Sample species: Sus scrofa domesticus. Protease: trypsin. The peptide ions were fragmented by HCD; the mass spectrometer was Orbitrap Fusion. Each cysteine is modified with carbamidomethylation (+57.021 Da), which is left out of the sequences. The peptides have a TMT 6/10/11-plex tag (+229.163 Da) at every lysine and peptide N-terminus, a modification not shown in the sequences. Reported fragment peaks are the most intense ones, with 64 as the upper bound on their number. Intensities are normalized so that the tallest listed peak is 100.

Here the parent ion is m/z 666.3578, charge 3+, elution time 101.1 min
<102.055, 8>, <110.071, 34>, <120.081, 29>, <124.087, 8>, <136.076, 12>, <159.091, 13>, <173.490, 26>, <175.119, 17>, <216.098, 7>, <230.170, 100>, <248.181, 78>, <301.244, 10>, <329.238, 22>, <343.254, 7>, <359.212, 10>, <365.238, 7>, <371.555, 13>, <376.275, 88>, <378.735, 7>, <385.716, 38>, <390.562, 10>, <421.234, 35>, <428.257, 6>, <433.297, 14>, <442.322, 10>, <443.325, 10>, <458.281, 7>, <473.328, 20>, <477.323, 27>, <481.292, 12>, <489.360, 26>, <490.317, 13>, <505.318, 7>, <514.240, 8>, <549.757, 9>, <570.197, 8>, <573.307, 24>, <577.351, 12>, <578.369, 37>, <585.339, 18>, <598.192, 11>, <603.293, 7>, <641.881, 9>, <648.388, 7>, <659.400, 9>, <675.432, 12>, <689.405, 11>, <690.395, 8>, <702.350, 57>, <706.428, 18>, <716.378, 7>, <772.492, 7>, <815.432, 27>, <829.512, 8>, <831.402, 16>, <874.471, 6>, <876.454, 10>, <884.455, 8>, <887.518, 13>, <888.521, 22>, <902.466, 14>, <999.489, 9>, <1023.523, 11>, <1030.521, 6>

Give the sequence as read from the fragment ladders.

The precursor ion at m/z 666.3578 carries charge 3+, so its neutral mass is 1996.052 Da.

Series: y; read from: C-terminus; start: water plus a proton (19.018):
y1 376.275: +357.257 = K(+229.16)
y2 477.323: +101.048 = T
y3 578.369: +101.046 = T
y4 706.428: +128.059 = Q
Gap from the last y ion to MH+: 1290.63 = unidentified residues

b series (read from the N-terminus; start 1.007, a proton):
b1 359.212: +358.205 = E with the terminal +229.16
b2 458.281: +99.069 = V
b3 573.307: +115.026 = D
b4 702.350: +129.043 = E
b5 815.432: +113.082 = L/I
b6 902.466: +87.034 = S
b7 1030.521: +128.055 = Q

Joining the ladders at b 1030.521 and y 706.428: 261.12 = a mass that would fit F + N

What the steps support is EVDELSQ<gap 261.12>QTTK; they leave the rest open. Read L as L or I.

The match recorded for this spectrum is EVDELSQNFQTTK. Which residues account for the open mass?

261.12: NF, 261.111 by calculation
Its calculated mass is 1996.052 Da, and the precursor gives 1996.052.

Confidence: 0.99
Annotation: 102.055 (Imm-E); 120.081 (Imm-F); 230.170 (cleaved tag); 359.212 (b1); 376.275 (y1); 458.281 (b2); 477.323 (y2); 573.307 (b3); 578.369 (y3); 689.405 (y4-NH3); 702.350 (b4); 706.428 (y4); 815.432 (b5); 874.471 (a6); 884.455 (b6-H2O); 902.466 (b6); 1030.521 (b7)